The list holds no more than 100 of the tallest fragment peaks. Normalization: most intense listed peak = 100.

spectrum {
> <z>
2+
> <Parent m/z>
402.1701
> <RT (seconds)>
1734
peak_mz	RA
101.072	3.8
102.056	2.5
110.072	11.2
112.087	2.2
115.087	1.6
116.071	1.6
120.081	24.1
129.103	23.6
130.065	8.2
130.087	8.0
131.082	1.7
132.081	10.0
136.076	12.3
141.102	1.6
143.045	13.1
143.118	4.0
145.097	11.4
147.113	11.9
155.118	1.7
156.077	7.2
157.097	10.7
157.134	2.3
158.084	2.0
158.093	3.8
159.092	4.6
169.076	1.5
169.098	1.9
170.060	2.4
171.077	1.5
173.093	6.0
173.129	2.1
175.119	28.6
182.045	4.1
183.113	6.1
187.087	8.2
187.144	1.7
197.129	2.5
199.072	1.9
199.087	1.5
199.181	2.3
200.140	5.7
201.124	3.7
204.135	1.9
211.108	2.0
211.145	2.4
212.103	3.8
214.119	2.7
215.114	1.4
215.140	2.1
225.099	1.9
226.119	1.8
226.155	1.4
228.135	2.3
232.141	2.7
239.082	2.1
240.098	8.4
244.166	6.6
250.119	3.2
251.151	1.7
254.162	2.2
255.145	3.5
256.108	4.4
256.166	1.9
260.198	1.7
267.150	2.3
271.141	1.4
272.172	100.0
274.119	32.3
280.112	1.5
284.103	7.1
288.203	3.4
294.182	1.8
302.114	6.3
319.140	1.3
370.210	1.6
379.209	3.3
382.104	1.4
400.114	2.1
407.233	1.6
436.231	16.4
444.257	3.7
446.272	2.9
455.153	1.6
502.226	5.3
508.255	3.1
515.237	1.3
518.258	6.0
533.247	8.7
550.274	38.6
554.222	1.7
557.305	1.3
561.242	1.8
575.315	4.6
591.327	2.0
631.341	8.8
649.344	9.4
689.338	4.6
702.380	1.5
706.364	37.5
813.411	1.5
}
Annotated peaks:
175.119,y1 +R
272.172,y2 +P
502.226,y4 +DD
302.114,b3 +GM[+15.9949]P
158.093,y1-NH3
254.162,y2-H2O
255.145,y2-NH3
284.103,b3-H2O
274.119,a3
112.087,immonium R-NH3
Interpretation: GM[+15.9949]PDDPR 0.75

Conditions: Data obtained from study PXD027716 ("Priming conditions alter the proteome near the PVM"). organism=Mus musculus. The sample: strain: T. gondii ME49 expressing GFP and luciferase; material: bone marrow-derived dendritic cells; treatment: Toxoplasma gondii infection; time: 2 h post-infection. Peptides were generated by digestion with trypsin. Precursors were fragmented using HCD; instrument: Q Exactive HF.